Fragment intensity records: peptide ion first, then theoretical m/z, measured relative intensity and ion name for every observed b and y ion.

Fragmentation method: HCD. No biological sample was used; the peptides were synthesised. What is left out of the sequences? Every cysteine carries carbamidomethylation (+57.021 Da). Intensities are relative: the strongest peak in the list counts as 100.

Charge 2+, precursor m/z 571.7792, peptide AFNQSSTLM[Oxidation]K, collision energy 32
147.113 27 = y1;
219.113 61 = b2;
294.148 48 = y2;
333.156 16 = b3;
405.705 3 = y7²⁺;
407.232 24 = y3;
461.214 5 = b4;
462.726 9 = y8²⁺;
508.280 22 = y4;
536.261 4 = y9²⁺;
595.312 49 = y5;
682.344 100 = y6;
810.403 26 = y7;
924.445 82 = y8

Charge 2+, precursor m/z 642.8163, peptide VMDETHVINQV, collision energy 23
118.086 8 = y1;
231.116 33 = b2;
246.145 20 = y2;
360.188 35 = y3;
475.186 9 = b4;
520.247 13 = b9²⁺;
709.399 11 = y6;
812.361 28 = b7;
925.445 92 = b8;
1039.488 46 = b9;
1054.516 100 = y9;
1185.557 16 = y10

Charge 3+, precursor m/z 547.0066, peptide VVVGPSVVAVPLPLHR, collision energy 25
175.119 1 = y1;
199.144 57 = b2;
261.661 5 = y4²⁺;
298.213 7 = b3;
312.178 1 = y2;
318.203 1 = y5²⁺;
355.234 6 = b4;
366.729 25 = y6²⁺;
416.264 3 = y7²⁺;
425.262 1 = y3;
451.782 1 = y8²⁺;
452.287 1 = b5;
501.316 2 = y9²⁺;
522.315 18 = y4;
539.319 4 = b6;
550.851 1 = y10²⁺;
594.367 1 = y11²⁺;
635.399 2 = y5;
638.387 3 = b7;
642.893 19 = y12²⁺;
671.404 35 = y13²⁺;
720.938 100 = y14²⁺;
732.452 62 = y6;
737.456 4 = b8;
770.472 5 = y15²⁺;
808.493 11 = b9;
831.520 6 = y7;
902.557 8 = y8;
907.561 4 = b10;
1001.625 6 = y9;
1100.694 1 = y10;
1117.698 1 = b12;
1187.726 1 = y11

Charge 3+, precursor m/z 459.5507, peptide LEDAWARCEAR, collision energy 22
175.119 1 = y1;
243.134 16 = b2;
246.156 3 = y2;
346.169 1 = y5²⁺;
358.161 2 = b3;
381.687 3 = y6²⁺;
429.198 1 = b4;
474.727 6 = y7²⁺;
510.246 11 = y8²⁺;
567.759 100 = y9²⁺;
632.280 53 = y10²⁺